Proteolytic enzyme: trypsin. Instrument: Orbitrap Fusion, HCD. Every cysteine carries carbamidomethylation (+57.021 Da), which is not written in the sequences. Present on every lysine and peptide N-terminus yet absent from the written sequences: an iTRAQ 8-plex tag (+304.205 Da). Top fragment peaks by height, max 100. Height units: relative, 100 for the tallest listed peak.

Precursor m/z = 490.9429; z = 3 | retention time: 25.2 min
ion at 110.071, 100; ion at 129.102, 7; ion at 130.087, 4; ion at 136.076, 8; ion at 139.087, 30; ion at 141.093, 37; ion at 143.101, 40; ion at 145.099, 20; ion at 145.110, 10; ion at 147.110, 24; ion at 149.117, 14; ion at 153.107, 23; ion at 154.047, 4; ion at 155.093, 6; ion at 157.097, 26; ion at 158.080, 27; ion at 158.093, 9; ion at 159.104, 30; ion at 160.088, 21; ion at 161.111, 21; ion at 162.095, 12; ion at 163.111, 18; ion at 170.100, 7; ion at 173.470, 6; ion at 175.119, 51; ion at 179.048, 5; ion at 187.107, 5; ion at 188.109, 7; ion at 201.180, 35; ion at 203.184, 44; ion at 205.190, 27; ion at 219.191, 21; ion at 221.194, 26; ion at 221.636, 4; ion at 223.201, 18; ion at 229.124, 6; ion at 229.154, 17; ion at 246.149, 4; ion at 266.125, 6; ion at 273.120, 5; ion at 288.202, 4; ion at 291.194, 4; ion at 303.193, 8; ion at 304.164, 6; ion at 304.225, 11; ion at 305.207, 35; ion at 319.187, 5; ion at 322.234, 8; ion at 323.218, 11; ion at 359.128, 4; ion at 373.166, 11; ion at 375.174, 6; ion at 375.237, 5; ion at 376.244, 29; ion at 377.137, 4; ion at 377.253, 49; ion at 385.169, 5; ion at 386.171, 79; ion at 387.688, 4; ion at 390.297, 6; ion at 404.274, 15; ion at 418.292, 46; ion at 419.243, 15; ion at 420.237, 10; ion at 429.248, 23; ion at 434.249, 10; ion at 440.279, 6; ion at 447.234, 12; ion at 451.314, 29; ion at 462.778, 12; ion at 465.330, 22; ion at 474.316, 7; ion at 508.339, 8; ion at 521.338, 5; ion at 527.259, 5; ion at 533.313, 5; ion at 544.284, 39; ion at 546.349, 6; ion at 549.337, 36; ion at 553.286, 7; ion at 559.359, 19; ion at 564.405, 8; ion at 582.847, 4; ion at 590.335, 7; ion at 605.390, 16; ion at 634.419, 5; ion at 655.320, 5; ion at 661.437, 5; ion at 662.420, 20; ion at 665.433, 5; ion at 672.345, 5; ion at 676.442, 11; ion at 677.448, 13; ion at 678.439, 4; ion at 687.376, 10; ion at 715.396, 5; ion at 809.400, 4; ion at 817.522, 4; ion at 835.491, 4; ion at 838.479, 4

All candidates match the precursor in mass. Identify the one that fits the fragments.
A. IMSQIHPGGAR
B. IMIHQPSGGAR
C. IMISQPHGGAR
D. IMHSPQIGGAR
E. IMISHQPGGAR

Answer: B, IMIHQPSGGAR.

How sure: 99%
Ion assignments: 110.071 = Imm-H; 158.093 = y1-NH3; 175.119 = y1; 273.120 = int SGGA; 390.297 = a1; 418.292 = b1; 447.234 = y5; 521.338 = a2; 527.259 = y10²⁺; 544.284 = y6; 549.337 = b2; 634.419 = a3; 655.320 = y7-NH3; 662.420 = b3; 672.345 = y7; 809.400 = y8